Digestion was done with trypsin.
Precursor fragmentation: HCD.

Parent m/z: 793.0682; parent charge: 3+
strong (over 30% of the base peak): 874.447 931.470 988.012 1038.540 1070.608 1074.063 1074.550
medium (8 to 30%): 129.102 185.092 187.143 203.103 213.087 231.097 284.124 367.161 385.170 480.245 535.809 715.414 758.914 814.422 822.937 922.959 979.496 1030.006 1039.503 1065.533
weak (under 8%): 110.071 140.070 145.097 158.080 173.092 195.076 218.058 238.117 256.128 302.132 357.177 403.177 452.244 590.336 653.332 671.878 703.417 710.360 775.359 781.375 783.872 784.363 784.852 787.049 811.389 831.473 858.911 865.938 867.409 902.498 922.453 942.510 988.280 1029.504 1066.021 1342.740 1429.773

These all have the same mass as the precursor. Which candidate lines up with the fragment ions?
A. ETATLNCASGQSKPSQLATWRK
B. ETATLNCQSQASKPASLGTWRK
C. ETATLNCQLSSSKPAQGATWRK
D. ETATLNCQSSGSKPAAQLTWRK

D; ETATLNCQSSGSKPAAQLTWRK. b and y ions with a match: 12 for A, 13 for B, 12 for C and 18 for D.

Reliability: 0.99
Annotation: 590.336 = y4, 703.417 = y5, 831.473 = y6, 902.498 = y7, 1070.608 = y9, 535.809 = y9++, 1342.740 = y12, 671.878 = y12++, 1429.773 = y13, 758.914 = y14++, 822.937 = y15++, 874.447 = y16++, 931.470 = y17++, 988.012 = y18++, 1038.540 = y19++, 1074.063 = y20++, 231.097 = b2, 302.132 = b3, 403.177 = b4, 129.102 = y1-H2O, 814.422 = y15-NH3++, 865.938 = y16-NH3++, 922.453 = y17-H2O++, 922.959 = y17-NH3++, 979.496 = y18-NH3++, 1030.006 = y19-NH3++, 1065.533 = y20-NH3++, 213.087 = b2-H2O, 284.124 = b3-H2O, 385.170 = b4-H2O, 1029.504 = b20-NH3++, 203.103 = a2, 787.049 = precursor-H2O+++, 145.097 = int TA-CO, 173.092 = int TA, 218.058 = int NC